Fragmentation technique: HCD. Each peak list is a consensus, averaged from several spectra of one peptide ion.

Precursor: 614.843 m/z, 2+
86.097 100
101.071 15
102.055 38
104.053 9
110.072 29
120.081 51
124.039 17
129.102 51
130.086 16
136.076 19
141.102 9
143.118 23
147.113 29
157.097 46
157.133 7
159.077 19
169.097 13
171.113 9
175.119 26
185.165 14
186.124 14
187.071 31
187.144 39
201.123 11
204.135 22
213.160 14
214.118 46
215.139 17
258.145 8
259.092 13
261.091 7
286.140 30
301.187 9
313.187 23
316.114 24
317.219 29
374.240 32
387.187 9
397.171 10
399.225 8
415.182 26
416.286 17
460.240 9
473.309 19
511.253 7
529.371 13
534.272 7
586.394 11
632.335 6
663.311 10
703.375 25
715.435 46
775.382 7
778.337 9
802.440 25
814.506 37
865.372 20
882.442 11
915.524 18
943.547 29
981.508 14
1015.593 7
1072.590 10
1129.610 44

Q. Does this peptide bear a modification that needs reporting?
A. Yes, as follows: carbamidomethylation on E6.

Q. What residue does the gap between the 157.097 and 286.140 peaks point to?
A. Delta = 129.043; match: glutamate (E) (residue mass 129.043).

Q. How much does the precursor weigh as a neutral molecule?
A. Result 1227.671 Da; calc: (m/z − 1.00728) × 2.

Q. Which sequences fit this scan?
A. VGEEVE[+57.0215]IVGIK, very likely, 95% / VGEEVEIVGIK[+57.0215], long shot, 5%
Localization is not certain.

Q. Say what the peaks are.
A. 147.113 (y1); 317.219 (y3); 416.286 (y4); 529.371 (y5); 715.435 (y6); 814.506 (y7); 943.547 (y8); 1072.590 (y9); 1129.610 (y10); 157.097 (b2); 286.140 (b3); 415.182 (b4); 130.086 (y1-NH3); 397.171 (b4-H2O); 129.102 (a2); 258.145 (a3); 387.187 (a4); 316.114 (internal-GEE); 399.225 (internal-VE[+57.0215]I); 86.097 (imm(L/I)); 102.055 (imm(E))

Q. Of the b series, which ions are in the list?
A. b2, b3 and b4.

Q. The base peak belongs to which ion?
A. The ion observed at m/z 86.097 is imm(L/I). It represents the immonium ion of leucine or isoleucine.

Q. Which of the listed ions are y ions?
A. y1, y3, y4, y5, y6, y7, y8, y9 and y10.

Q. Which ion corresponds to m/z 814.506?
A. That peak, m/z 814.506, is y7: the last 7 residues (VEIVGIK), charge 1+.